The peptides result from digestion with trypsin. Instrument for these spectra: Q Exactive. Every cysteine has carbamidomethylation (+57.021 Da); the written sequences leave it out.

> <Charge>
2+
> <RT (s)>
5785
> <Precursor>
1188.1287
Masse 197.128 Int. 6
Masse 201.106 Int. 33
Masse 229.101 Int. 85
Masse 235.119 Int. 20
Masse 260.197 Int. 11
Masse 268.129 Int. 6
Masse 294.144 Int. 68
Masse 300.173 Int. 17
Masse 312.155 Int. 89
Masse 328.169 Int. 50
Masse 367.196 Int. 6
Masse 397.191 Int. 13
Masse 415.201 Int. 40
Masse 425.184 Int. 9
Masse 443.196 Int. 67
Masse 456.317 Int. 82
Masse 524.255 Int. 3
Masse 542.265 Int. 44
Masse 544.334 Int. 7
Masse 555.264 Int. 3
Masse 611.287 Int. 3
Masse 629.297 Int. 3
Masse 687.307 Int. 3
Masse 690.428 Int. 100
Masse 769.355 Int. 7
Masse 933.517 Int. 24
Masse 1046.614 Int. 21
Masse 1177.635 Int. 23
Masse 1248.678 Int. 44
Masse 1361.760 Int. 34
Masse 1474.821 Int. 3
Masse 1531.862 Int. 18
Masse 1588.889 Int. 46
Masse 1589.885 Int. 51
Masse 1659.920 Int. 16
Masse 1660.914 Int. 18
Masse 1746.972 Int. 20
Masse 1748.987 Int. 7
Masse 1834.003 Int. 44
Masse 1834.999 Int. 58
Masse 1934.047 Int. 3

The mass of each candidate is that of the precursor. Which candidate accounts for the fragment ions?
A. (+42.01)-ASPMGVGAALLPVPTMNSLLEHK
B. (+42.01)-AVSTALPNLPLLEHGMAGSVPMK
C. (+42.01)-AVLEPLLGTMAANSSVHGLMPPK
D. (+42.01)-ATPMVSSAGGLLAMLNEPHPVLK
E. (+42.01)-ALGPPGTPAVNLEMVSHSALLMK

The answer is (+42.01)-ATPMVSSAGGLLAMLNEPHPVLK, option D. A count of matched b and y ions gives 0 for A, 1 for B, 0 for C, 16 for D and 0 for E.

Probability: 99%
Peak labels: 690.43 y6 | 312.16 b3 | 229.10 internal-PM | 456.32 y4 | 294.14 b3-H2O | 443.20 b4 | 1835.00 y18 M+1 | 1589.89 y15 M+1 | 328.17 internal-PMV | 1588.89 y15 | 542.27 b5 | 1834.00 y18 | 1248.68 y11 | 415.20 a4 | 1361.76 y12 | 201.11 internal-PM-CO | 933.52 y8 | 1177.64 y10 | 1746.97 y17 | 235.12 internal-PH | 1660.91 y16 M+1 | 1531.86 y14 | 1659.92 y16 | 260.20 y2 | 425.18 b4-H2O | 769.36 b8-H2O | 197.13 internal-PV | 629.30 b6 | 524.26 b5-H2O | 611.29 b6-H2O